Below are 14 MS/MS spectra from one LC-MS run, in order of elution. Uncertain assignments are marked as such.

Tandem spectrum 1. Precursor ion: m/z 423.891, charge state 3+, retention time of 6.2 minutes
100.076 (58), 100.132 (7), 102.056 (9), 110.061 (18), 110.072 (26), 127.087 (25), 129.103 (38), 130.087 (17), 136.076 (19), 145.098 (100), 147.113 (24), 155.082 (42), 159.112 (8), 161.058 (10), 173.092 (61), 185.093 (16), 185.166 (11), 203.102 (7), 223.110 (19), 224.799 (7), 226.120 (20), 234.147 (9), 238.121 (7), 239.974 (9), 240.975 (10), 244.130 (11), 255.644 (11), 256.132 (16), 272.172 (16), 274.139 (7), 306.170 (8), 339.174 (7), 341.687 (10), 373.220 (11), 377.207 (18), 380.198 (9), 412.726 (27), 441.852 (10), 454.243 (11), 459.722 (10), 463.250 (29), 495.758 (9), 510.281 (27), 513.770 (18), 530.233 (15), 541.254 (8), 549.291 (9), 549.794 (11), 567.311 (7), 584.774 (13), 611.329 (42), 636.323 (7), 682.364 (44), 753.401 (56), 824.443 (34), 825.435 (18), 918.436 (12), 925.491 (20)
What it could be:
1. ATATTAAATHTPR | near certain
Formula: C52H88N18O19; Calculated monoisotopic mass: 1268.6473 Da; Matched intensity: 62%; Observed mass: 1268.651 Da; Order taken from the database: A1-T2, P12-R13
Peak labels: 110.072 = Imm-H, 145.098 = a2, 155.082 = b2-H2O, 173.092 = b2, 185.093 = int(TT-H2O), 203.102 = int(TT), 226.120 = b3-H2O, 244.130 = b3, 255.644 = y4 2+, 256.132 = int(TAT-H2O), 272.172 = y2, 274.139 = int(TAT), 306.170 = y5 2+, 341.687 = y6 2+, 373.220 = y3, 377.207 = y7 2+, 412.726 = y8 2+, 454.243 = y9-H2O 2+, 463.250 = y9 2+, 510.281 = y4, 513.770 = y10 2+, 549.291 = y11 2+, 549.794 = y11 2+ M+1, 611.329 = y5, 682.364 = y6, 753.401 = y7, 824.443 = y8, 925.491 = y9

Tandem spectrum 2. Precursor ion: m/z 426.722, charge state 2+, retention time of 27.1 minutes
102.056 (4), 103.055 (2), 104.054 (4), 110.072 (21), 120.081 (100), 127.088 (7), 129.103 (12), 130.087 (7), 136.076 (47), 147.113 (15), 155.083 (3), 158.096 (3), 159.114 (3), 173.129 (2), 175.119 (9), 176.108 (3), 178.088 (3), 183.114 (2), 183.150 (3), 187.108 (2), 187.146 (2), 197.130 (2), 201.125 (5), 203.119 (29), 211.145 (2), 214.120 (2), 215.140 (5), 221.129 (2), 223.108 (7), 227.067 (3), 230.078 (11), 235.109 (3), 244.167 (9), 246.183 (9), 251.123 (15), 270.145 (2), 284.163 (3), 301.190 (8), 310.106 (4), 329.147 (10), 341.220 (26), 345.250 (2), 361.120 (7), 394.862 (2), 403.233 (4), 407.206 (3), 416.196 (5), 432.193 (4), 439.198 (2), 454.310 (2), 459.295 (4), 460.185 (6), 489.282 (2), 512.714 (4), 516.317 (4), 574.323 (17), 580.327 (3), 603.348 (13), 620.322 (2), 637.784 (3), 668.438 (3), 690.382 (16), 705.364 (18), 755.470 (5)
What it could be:
1. FMN[Deamidated]NVVK | very likely
Formula: C38H61N9O11S; Calculated monoisotopic mass: 851.4211 Da; Matched intensity: 42%; Observed mass: 851.429 Da; Order taken from the database: none
Peak labels: 104.054 = Imm-M, 120.081 = Imm-F, 129.103 = y1-H2O, 130.087 = y1-NH3, 147.113 = y1, 246.183 = y2, 251.123 = a2, 329.147 = int(N[Deamidated]NV), 345.250 = y3, 361.120 = int(MN[Deamidated]N), 459.295 = y4, 460.185 = int(MN[Deamidated]NV), 574.323 = y5, 705.364 = y6

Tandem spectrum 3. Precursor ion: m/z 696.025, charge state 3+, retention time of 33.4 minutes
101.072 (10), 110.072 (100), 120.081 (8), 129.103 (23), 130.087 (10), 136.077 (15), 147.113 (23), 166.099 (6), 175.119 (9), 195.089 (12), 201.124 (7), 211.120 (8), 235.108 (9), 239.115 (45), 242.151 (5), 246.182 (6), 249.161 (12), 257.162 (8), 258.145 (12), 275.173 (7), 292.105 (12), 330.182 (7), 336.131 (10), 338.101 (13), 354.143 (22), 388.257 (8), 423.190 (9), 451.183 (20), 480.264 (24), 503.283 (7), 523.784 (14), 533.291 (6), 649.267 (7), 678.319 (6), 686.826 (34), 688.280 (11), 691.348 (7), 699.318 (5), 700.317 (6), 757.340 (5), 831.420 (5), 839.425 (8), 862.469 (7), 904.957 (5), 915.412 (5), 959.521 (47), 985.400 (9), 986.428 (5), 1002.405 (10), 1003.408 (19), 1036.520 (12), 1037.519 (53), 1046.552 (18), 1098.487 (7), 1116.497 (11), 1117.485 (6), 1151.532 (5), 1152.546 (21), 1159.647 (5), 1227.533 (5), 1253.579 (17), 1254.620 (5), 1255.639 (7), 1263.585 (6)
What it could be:
1. YIPDKNVGVLAGNSVHMDR at M+1 | toss-up
Observed mass: 2085.053 Da (M+1 peak)
Peak labels: 110.072 = Imm-H, 136.077 = Imm-Y, 175.119 = y1, 249.161 = a2, 904.957 = y17 2+, 915.412 = y8, 1255.639 = y12

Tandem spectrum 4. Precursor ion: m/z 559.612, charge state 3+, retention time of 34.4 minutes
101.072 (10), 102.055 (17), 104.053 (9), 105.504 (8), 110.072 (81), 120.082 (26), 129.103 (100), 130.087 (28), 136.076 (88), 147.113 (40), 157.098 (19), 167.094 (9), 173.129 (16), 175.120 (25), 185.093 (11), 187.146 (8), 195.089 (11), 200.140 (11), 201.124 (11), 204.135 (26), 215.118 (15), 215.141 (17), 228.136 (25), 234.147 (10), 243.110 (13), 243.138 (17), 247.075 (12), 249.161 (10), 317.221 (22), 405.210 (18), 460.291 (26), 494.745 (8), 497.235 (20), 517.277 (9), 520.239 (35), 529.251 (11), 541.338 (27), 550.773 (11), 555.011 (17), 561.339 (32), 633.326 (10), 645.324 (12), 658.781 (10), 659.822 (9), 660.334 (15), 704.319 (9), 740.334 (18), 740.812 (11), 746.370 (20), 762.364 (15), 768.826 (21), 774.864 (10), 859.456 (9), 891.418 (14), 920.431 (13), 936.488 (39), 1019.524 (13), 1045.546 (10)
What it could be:
1. INMDLAKEEIN[Deamidated]GNSK | near certain
Formula: C69H117N19O27S; Calculated monoisotopic mass: 1675.8087 Da; Matched intensity: 30%; Observed mass: 1675.814 Da; Order taken from the database: I1-N2, D4-A6, G12-N13
Peak labels: 102.055 = Imm-E, 104.053 = Imm-M, 129.103 = y1-H2O, 130.087 = y1-NH3, 147.113 = y1, 200.140 = a2, 228.136 = b2, 234.147 = y2, 405.210 = y4, 520.239 = y5, 633.326 = y6, 659.822 = y12 2+, 762.364 = y7, 891.418 = y8, 1019.524 = y9

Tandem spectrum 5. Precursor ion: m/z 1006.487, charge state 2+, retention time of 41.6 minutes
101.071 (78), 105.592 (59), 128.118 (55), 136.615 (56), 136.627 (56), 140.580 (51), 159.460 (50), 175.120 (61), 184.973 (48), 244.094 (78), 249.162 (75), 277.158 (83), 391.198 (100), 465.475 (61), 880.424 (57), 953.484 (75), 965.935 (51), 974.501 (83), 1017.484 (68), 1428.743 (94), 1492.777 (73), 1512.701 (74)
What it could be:
1. YINEPTYLHSVVESGM[Oxidation]R at M+1 | likely
Observed mass: 2010.959 Da (M+1 peak)
Peak labels: 175.120 = y1, 249.162 = a2, 277.158 = b2, 391.198 = b3, 880.424 = y8, 953.484 = y9-CH4SO, 1017.484 = y9

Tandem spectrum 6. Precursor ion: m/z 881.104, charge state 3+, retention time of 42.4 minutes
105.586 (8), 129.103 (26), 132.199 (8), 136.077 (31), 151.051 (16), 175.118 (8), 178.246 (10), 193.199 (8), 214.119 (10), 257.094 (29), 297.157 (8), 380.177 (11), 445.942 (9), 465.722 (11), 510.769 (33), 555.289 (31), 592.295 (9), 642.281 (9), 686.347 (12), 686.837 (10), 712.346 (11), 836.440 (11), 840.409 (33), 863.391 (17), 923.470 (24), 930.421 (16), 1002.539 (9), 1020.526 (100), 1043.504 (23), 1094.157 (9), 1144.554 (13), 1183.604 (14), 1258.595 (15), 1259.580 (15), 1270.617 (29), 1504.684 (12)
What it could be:
1. KDISNQEDITNISYPSSSDSVLTK | very likely
Formula: C111H181N29O45; Calculated monoisotopic mass: 2640.2766 Da; Matched intensity: 53%; Observed mass: 2640.290 Da; Order taken from the database: K1-Q6, E7-D8, S17-K24
Peak labels: 129.103 = y1-H2O, 136.077 = Imm-Y, 510.769 = y10 2+, 592.295 = y11 2+, 686.347 = b6, 836.440 = y8, 923.470 = y9, 930.421 = b8, 1020.526 = y10, 1043.504 = b9, 1144.554 = b10, 1258.595 = b11, 1270.617 = y12

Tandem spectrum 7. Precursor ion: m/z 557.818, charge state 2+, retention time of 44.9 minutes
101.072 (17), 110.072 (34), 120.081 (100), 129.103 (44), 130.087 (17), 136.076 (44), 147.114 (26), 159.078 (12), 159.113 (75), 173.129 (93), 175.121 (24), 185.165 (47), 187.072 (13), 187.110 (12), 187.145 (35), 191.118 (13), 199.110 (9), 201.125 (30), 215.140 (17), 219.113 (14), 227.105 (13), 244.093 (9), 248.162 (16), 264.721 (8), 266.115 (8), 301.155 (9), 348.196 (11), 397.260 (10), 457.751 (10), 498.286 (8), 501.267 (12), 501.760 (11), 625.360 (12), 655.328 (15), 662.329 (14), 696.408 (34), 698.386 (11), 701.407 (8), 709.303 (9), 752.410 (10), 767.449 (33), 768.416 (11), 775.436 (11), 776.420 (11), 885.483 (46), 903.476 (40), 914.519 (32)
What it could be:
1. SIFAAVEHIK | near certain
Formula: C52H83N13O14; Calculated monoisotopic mass: 1113.6182 Da; Matched intensity: 46%; Observed mass: 1113.621 Da; Order taken from the database: S1-I2, V6-E7, H8-I9
Peak labels: 110.072 = Imm-H, 120.081 = Imm-F, 129.103 = y1-H2O, 130.087 = y1-NH3, 147.114 = y1, 173.129 = a2, 191.118 = int(FA-CO), 201.125 = b2, 219.113 = int(FA), 348.196 = b3, 397.260 = y3, 625.360 = y5, 696.408 = y6, 767.449 = y7, 914.519 = y8

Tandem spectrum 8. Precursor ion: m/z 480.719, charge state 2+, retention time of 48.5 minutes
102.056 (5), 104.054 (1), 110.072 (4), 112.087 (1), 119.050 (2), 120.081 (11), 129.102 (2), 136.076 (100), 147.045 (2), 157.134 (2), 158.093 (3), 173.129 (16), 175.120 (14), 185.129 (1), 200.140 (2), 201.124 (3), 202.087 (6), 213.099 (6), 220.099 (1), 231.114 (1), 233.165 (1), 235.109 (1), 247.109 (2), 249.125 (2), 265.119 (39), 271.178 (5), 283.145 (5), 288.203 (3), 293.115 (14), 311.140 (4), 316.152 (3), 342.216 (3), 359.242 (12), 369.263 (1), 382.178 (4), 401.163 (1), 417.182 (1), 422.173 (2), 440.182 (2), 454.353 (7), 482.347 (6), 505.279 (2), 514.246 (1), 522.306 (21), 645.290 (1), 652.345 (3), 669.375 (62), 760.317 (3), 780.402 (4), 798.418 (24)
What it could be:
1. SLDMLGMHG | likely
Observed mass: 959.423 Da
Peak labels: 104.054 = Imm-M, 110.072 = Imm-H, 173.129 = a2, 201.124 = b2, 213.099 = y2, 316.152 = b3, 401.163 = y4, 514.246 = y5, 645.290 = y6, 760.317 = y7

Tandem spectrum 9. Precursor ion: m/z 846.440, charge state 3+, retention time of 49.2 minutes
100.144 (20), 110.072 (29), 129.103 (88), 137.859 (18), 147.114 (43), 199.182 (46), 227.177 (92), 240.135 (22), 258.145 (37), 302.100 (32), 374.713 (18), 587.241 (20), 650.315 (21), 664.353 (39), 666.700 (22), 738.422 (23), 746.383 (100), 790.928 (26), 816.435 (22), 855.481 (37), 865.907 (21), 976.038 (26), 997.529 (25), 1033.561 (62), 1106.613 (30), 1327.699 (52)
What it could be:
1. GDN[Deamidated]GEIIEKGPVPENLKPLMEEK | toss-up
2. GDNGEIIEKGPVPENLKPLMEEK at M+1 | long shot
Either deamidation, or the instrument picked a heavier isotope.
Observed mass: 2536.298 Da
Peak labels under the best match: 129.103 = y1-H2O, 147.114 = y1, 258.145 = y2-H2O, 302.100 = int(N[Deamidated]GE), 587.241 = b6, 664.353 = y11 2+, 746.383 = y6, 790.928 = y14 2+, 976.038 = y17 2+, 1327.699 = y11

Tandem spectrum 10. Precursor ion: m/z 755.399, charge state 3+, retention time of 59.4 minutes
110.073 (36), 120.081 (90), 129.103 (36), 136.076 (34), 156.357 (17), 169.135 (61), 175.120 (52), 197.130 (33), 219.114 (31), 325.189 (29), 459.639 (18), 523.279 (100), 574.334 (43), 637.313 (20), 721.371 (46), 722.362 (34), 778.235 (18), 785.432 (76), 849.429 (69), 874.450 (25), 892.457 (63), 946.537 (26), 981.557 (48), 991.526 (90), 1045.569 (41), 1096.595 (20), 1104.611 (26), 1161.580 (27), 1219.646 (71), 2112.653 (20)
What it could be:
1. N[Deamidated]GTPLHTLGVIDPVQM[Oxidation]SQLAR | very likely
Formula: C97H162N28O32S; Calculated monoisotopic mass: 2263.1631 Da; Matched intensity: 67%; Observed mass: 2263.175 Da; Order taken from the database: N1-G9, P13-V14, S17-A20
Peak labels: 110.073 = Imm-H, 169.135 = int(PV-CO), 175.120 = y1, 197.130 = int(PV), 325.189 = int(PVQ), 523.279 = y9 2+, 574.334 = y5, 721.371 = y6, 785.432 = y7-CH4SO, 849.429 = y7, 874.450 = b9-H2O, 892.457 = b9, 981.557 = y9-CH4SO, 991.526 = b10, 1104.611 = b11, 1219.646 = b12

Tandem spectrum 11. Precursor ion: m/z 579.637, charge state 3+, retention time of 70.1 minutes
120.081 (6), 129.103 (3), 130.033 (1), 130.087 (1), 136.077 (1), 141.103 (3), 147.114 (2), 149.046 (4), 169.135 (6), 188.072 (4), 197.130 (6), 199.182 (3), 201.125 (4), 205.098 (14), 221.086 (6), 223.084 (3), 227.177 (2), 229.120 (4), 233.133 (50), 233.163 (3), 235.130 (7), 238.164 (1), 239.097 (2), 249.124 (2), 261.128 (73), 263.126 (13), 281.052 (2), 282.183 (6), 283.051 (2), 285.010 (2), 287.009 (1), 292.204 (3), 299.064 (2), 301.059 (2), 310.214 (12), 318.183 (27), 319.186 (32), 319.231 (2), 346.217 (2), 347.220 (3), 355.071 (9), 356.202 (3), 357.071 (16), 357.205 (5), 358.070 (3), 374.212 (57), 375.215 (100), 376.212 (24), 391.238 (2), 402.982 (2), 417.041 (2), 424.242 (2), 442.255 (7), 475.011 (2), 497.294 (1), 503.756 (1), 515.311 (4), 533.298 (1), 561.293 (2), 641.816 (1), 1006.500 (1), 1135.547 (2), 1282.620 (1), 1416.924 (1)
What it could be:
1. IDLLFEEN[Ammonia-loss]NFKPFK | long shot
2. IDLLFEENN[Ammonia-loss]FKPFK | long shot
The peaks do not settle the modification site.
Observed mass: 1735.889 Da
Peak labels under the best match: 120.081 = Imm-F, 129.103 = y1-H2O, 130.087 = y1-NH3, 147.114 = y1, 201.125 = a2, 229.120 = b2, 374.212 = y3-NH3, 391.238 = y3, 503.756 = y8 2+, 641.816 = y10 2+, 1006.500 = y8, 1135.547 = y9, 1282.620 = y10

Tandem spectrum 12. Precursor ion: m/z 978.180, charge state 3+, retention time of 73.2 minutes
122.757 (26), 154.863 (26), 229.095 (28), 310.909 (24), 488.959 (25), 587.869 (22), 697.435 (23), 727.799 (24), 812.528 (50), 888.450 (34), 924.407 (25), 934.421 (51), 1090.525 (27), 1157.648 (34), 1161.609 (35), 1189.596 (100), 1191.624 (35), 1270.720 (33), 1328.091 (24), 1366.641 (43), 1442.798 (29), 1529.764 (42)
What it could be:
1. RMLMELNMAVPTSEAVSEEPIQLTIK at M+2 | toss-up
Observed mass: 2931.518 Da (M+2 peak)
Peak labels: 812.528 = y7, 888.450 = b7, 1090.525 = b9, 1157.648 = y10, 1189.596 = b10, 1191.624 = y22-NH3 2+

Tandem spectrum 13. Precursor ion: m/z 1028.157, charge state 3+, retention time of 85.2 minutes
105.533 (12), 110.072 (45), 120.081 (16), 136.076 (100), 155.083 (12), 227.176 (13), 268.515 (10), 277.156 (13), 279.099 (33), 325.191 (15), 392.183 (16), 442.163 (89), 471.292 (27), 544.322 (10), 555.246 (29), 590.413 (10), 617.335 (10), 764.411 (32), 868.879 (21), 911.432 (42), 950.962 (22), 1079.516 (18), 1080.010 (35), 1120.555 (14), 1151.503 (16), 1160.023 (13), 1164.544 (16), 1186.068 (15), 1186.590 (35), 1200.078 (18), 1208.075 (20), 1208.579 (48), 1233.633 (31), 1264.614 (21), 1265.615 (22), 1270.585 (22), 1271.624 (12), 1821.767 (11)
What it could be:
1. YDYLISAVGAEPNTFGIPGVTDYGHFLK + a calcium ion in place of two protons (+37.947 Da) (site open) | toss-up
Observed mass: 3081.449 Da
Peak labels: 110.072 = Imm-H, 120.081 = Imm-F, 136.076 = Imm-Y, 155.083 = int(PG), 227.176 = int(LI), 277.156 = int(YL), 279.099 = b2, 325.191 = int(GIPG), 392.183 = int(DYL), 442.163 = b3, 544.322 = y4, 555.246 = b4, 764.411 = y6, 1208.075 = y23 2+, 1208.579 = y23 2+ M+1, 1233.633 = y11, 1264.614 = y24 2+

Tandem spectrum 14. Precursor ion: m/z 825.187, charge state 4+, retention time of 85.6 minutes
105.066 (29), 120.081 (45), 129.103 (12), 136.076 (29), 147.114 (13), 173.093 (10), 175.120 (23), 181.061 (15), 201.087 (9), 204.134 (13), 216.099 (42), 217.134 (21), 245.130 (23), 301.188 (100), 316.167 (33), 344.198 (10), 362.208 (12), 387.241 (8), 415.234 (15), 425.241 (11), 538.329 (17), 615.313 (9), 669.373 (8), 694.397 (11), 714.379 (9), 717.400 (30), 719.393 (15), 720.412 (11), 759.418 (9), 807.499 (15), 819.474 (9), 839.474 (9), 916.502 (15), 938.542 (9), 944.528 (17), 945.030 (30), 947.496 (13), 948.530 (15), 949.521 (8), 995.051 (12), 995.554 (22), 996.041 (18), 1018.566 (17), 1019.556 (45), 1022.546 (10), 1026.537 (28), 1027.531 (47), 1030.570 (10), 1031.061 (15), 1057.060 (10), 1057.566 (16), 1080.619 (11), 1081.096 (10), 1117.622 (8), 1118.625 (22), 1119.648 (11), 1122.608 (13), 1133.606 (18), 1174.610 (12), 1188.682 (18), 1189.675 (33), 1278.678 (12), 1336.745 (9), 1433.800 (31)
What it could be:
1. EAFEN[Deamidated]AITYVVATGGSTNAVLHLVAVAHSAGVK | toss-up
2. EAFENAITYVVATGGSTN[Deamidated]AVLHLVAVAHSAGVK | long shot
The peaks do not settle the modification site.
Observed mass: 3296.719 Da
Peak labels under the best match: 120.081 = Imm-F, 129.103 = y1-H2O, 136.076 = Imm-Y, 147.114 = y1, 173.093 = a2, 201.087 = b2, 669.373 = y7, 720.412 = y23 3+, 839.474 = y9, 938.542 = y10, 944.528 = y20 2+, 945.030 = y20 2+ M+1, 995.051 = y21 2+, 995.554 = y21 2+ M+1, 1030.570 = y22 2+, 1188.682 = y12

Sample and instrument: This sample is of Saccharomyces cerevisiae origin. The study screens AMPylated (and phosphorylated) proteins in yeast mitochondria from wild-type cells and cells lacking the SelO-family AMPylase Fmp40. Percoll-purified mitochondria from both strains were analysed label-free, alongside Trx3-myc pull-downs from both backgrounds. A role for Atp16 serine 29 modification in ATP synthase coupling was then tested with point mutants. The sample: material: mitochondria; genotype: wild type; method: Orbitrap Exploris 480, DDA positive mode. Proteolysis: trypsin. The technique used to fragment the peptides was HCD.